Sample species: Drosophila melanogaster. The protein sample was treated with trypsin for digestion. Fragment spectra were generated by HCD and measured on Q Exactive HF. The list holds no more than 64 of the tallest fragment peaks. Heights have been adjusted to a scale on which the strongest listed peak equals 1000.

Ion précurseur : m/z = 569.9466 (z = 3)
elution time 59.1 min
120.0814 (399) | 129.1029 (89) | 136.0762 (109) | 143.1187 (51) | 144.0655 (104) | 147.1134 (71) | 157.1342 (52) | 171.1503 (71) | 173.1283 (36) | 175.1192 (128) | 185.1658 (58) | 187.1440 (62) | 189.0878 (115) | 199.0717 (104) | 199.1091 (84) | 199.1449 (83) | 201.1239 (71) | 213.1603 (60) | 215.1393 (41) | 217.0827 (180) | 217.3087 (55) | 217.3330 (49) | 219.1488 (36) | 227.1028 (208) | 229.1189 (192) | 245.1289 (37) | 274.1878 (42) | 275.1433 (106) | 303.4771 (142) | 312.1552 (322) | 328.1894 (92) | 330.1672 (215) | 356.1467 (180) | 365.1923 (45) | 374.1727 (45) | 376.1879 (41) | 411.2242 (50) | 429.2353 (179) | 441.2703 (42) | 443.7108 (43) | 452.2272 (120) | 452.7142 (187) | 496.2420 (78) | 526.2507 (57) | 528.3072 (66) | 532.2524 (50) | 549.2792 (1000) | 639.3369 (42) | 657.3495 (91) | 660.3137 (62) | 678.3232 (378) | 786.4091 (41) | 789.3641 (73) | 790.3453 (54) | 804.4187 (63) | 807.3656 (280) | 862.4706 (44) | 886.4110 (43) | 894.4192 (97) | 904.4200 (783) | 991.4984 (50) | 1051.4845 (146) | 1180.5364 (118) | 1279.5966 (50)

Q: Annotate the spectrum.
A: 120.08 immonium F; 171.15 int VV-CO; 175.12 y1; 185.17 int LV-CO; 187.14 int TL-CO; 189.09 a2; 199.07 b2-H2O; 199.11 int PE-CO; 199.14 int VV; 201.12 int VE-CO; 213.16 int LV; 215.14 int TL; 217.08 b2; 227.10 int PE; 229.12 int VE; 245.13 int FP; 275.14 y4++; 312.16 b3-H2O; 328.19 int VVE; 330.17 b3; 356.15 int PEE; 365.19 y2; 374.17 int EFP; 376.19 int VEF; 411.22 b4-H2O; 429.24 b4; 441.27 int LVVE; 443.71 y7-H2O++; 452.23 y3; 452.71 y7++; 526.25 y8++; 528.31 b5; 532.25 y4-NH3; 549.28 y4; 639.34 b6-H2O; 657.35 b6; 660.31 y5-H2O; 678.32 y5; 786.41 b7-H2O; 789.36 y6-H2O; 790.35 y6-NH3; 804.42 b7; 807.37 y6; 886.41 y7-H2O; 904.42 y7; 1051.48 y8; 1180.54 y9; 1279.60 y10

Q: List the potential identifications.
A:
#1 DTLVVEFPEEPSW[+3.9949]R 0.90